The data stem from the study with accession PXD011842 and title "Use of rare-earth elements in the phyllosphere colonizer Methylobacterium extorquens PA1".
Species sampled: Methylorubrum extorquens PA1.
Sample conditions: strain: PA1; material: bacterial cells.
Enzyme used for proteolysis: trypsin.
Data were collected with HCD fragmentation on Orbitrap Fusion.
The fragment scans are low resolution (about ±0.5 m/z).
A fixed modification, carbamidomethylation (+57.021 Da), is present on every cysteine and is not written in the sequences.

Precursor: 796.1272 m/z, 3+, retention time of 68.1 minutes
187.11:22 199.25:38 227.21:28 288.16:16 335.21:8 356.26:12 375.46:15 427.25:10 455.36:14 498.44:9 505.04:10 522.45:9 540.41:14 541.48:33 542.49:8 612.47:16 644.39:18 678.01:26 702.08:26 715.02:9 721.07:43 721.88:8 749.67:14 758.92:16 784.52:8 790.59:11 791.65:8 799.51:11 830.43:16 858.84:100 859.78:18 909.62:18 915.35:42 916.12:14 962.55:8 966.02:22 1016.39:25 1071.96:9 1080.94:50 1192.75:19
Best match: LIETTLGAGKPLALVCHAPGVLR
ID confidence: 0.99
Formula: C107H184N30O29S
Calculated mass: 2385.3566 Da
Cleavages seen: 14 of 22
Neutral mass: 2385.360 Da
What each peak is:
187.11 22 none
199.25 38 a2
227.21 28 b2
288.16 16 y2
335.21 8 none
356.26 12 b3
375.46 15 y7²⁺
427.25 10 y4-NH3
455.36 14 y8²⁺
498.44 9 none
505.04 10 y9²⁺
522.45 9 none
540.41 14 b5-H2O
541.48 33 y5 or b11²⁺
542.49 8 none
612.47 16 y6
644.39 18 none
678.01 26 y20³⁺
702.08 26 y13²⁺
715.02 9 none
721.07 43 y21³⁺
721.88 8 none
749.67 14 y7
758.92 16 none
784.52 8 none
790.59 11 p-H2O³⁺
791.65 8 none
799.51 11 b8
830.43 16 y16²⁺
858.84 100 y17²⁺
859.78 18 none
909.62 18 y8
915.35 42 y18²⁺
916.12 14 none
962.55 8 none
966.02 22 y19²⁺
1016.39 25 y20²⁺
1071.96 9 none
1080.94 50 y21²⁺
1192.75 19 y11